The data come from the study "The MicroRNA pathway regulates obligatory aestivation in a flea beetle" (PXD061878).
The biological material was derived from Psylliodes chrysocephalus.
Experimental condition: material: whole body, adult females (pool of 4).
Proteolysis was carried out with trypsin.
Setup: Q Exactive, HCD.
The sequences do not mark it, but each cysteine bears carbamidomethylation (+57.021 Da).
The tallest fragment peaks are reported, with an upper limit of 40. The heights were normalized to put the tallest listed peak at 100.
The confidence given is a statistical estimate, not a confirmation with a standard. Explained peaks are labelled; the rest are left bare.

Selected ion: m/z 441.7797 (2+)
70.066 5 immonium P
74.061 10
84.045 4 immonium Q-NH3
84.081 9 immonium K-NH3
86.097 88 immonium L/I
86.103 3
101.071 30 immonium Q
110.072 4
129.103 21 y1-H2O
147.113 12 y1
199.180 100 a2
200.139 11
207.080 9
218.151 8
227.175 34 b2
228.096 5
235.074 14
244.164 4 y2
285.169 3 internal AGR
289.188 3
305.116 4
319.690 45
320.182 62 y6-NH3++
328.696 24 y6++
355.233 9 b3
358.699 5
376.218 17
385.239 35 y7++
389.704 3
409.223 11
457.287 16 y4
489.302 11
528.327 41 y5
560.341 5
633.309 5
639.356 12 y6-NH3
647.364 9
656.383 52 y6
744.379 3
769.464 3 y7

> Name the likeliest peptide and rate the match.
LLQAGRPK
Reliability: very high
Other possibilities: none close